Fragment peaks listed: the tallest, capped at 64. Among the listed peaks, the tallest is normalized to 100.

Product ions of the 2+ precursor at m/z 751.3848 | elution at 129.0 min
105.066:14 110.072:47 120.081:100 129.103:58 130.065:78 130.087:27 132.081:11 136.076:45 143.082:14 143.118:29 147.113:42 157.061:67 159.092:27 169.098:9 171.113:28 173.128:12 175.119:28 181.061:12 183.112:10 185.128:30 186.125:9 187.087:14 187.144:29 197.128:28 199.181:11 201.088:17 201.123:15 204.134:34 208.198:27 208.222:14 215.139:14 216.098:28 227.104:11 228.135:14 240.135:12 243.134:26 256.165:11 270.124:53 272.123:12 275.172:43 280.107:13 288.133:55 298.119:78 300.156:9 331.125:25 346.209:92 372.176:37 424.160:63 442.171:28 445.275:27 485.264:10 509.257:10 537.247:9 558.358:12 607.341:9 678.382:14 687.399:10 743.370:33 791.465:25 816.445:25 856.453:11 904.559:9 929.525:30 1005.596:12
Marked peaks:
mz,ion
346.209,y4
298.119,b2-H2O
129.103,y1-H2O
288.133,a2
275.172,y3
147.113,y1
372.176,LEE internal
204.134,y2
929.525,y9
442.171,b4-H2O
130.087,y1-NH3
445.275,y5
159.092,immonium W
816.445,y8
558.358,y6
687.399,y7
186.125,y2-H2O
Putative peptide: EWGSLLEELVAAGK [highly likely]
Formula: C68H108N16O22 | Calculated mass: 1500.7824 Da | Bonds covered: 9 of 13 | Protein: ATP-dependent 6-phosphofructokinase (PFKL, A0ABI7XWV2) | Position in protein: 131-144 | Measured neutral mass: 1500.755 Da

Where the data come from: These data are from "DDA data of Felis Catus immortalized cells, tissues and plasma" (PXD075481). Sample species: Felis catus. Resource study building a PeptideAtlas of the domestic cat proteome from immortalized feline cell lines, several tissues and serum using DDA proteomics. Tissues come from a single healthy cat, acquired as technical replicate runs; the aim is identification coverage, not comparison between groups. Experimental condition: material: brain tissue; health: healthy. Peptides were generated by digestion with trypsin. The peptide ions were fragmented by HCD; the mass spectrometer was Q Exactive HF.